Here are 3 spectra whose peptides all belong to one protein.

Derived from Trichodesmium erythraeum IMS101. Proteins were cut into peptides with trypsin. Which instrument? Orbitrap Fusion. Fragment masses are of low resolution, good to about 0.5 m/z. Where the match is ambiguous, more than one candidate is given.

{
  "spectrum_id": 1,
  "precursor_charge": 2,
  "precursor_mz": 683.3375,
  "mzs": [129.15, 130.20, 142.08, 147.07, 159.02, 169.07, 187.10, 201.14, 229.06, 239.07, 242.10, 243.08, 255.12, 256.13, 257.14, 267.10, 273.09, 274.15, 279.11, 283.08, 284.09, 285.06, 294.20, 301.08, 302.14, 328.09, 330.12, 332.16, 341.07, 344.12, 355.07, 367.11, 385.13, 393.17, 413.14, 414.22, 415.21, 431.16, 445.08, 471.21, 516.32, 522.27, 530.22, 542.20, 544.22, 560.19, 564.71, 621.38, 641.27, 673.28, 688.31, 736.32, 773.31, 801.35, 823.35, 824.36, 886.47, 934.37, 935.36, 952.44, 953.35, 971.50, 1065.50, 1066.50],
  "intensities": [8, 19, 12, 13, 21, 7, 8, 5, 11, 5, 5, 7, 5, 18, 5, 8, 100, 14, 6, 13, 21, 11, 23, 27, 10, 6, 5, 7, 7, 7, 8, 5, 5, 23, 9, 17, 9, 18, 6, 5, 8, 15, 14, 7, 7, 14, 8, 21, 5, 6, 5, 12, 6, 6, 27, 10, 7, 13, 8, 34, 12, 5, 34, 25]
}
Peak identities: 147.07 -> y1; 294.20 -> y2; 393.17 -> y3; 522.27 -> y4; 621.38 -> y5; 736.32 -> y6; 823.35 -> y7; 952.44 -> y8; 1065.50 -> y9; 301.08 -> b2; 414.22 -> b3; 129.15 -> y1-H2O; 934.37 -> y8-H2O; 283.08 -> b2-H2O; 284.09 -> b2-NH3; 273.09 -> a2; 159.02 -> imm W; 824.36 -> y7 isotope; 953.35 -> y8 isotope; 1066.50 -> y9 isotope
Putative peptide: NWLESDVEVFK (very strong, 99%)

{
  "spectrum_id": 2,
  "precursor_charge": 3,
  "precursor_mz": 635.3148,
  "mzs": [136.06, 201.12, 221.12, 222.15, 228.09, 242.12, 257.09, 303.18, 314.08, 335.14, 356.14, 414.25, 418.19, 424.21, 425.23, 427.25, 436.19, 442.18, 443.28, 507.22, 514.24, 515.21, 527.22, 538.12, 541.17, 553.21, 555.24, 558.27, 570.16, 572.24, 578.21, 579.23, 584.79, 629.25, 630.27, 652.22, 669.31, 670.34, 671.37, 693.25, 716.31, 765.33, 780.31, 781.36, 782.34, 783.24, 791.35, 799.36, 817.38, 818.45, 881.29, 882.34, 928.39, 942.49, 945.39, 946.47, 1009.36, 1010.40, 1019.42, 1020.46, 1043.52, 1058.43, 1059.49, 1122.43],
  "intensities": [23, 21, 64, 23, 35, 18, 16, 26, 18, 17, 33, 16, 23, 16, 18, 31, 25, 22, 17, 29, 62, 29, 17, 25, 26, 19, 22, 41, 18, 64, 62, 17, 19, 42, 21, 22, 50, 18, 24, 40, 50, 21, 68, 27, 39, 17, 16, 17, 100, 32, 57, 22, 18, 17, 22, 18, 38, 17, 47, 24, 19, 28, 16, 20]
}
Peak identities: 436.19 -> y3; 507.22 -> y4; 578.21 -> y5; 693.25 -> y6; 780.31 -> y7; 881.29 -> y8; 1009.36 -> y9; 1122.43 -> y10; 228.09 -> b2; 356.14 -> b3; 427.25 -> b4; 541.17 -> b5; 669.31 -> b6; 782.34 -> b7; 418.19 -> y3-H2O; 652.22 -> b6-NH3; 765.33 -> b7-NH3; 799.36 -> b15-H2O++; 629.25 -> precursor-H2O+++; 579.23 -> y5 isotope; 670.34 -> b6 isotope; 781.36 -> y7 isotope; 783.24 -> b7 isotope; 882.34 -> y8 isotope; 1010.40 -> y9 isotope
Putative peptide: VQQANQILQTSDAAM[Oxidation]NR (very strong, 99%)

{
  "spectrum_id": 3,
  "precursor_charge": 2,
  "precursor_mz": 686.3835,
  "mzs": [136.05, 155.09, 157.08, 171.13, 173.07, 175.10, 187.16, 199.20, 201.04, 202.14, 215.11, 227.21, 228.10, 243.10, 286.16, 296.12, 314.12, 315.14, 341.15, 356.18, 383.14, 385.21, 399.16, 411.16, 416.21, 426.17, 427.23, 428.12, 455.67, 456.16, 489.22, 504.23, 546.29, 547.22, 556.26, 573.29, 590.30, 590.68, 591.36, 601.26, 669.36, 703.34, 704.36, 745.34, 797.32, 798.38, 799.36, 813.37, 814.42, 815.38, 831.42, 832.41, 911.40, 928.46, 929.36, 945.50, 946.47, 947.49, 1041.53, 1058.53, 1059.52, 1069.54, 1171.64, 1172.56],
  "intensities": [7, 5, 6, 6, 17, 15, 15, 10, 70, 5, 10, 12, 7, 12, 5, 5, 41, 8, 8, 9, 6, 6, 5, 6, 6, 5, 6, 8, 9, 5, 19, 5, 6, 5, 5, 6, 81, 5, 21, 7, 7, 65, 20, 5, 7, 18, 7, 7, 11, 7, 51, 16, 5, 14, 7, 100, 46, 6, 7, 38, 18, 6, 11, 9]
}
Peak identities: 175.10 -> y1; 489.22 -> y4; 590.30 -> y5; 703.34 -> y6; 831.42 -> y7; 416.21 -> y7++; 945.50 -> y8; 1058.53 -> y9; 1171.64 -> y10; 201.04 -> b2; 314.12 -> b3; 427.23 -> b4; 669.36 -> b6; 157.08 -> y1-H2O; 385.21 -> y3-NH3; 573.29 -> y5-NH3; 813.37 -> y7-H2O; 814.42 -> y7-NH3; 928.46 -> y8-NH3; 1041.53 -> y9-NH3; 296.12 -> b3-H2O; 173.07 -> a2; 286.16 -> a3; 399.16 -> a4; 704.36 -> y6 isotope; 815.38 -> y7-NH3 isotope; 832.41 -> y7 isotope; 929.36 -> y8-NH3 isotope; 946.47 -> y8 isotope; 1059.52 -> y9 isotope; 1172.56 -> y10 isotope
Putative peptide: AELLNQITSNIR (very strong, 99%)

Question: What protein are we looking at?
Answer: Methyl-accepting chemotaxis sensory transducer with GAF sensor (Tery_0715, Q118C6).

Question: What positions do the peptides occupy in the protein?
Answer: AELLNQITSNIR (105-116), NWLESDVEVFK (936-946), VQQANQILQTSDAAMNR (1097-1113).

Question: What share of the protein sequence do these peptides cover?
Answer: The sequence coverage is 40 of 1313 residues, equal to 3%.